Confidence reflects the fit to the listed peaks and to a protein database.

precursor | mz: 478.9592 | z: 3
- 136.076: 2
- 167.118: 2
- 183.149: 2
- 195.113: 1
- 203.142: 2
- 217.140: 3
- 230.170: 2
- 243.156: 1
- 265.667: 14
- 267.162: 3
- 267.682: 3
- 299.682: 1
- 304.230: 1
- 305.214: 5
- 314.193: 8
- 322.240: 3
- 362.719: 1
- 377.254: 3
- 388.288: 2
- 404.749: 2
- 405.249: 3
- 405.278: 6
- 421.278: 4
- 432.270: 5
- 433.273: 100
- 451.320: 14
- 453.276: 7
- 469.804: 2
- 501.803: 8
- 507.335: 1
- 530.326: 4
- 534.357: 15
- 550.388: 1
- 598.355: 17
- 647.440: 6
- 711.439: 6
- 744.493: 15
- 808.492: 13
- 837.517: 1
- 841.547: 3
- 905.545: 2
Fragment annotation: 451.320 y1, 598.355 y2, 299.682 y2++, 711.439 y3, 808.492 y4, 404.749 y4++, 905.545 y5, 453.276 y5++, 501.803 y6++, 433.273 b1, 530.326 b2, 837.517 b5, 534.357 y2-CH4SO, 267.682 y2-CH4SO++, 647.440 y3-CH4SO, 744.493 y4-CH4SO, 841.547 y5-CH4SO, 421.278 y5-CH4SO++, 469.804 y6-CH4SO++, 405.278 a1, 167.118 int. PP-CO, 195.113 int. PP, 405.249 int. PPPL, 305.214 whole tag
Hits: {"(+304.21)-QPPPLM(+15.99)K(+304.21)": 0.99}
PTMs: a TMTpro tag on the N-terminus, oxidation on M6 and a TMTpro tag on K7
Chemical formula: C53[13C]14H113N11[15N]4O16S
Matched intensity: 82%
Bond coverage: 6 of 6
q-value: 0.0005
Source protein: Tumor protein p53-inducible protein 11 (Trp53i11, Q4QQM4)
Residues: 5-11
Order not fixed by the main ion series: none

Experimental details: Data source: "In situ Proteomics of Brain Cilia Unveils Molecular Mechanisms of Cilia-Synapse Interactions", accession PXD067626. Sample: Mus musculus. The sample: extract: streptavidin-enriched biotinylated proteins; fraction: fraction 9. The digest was prepared with trypsin. Note that fragmentation was by HCD.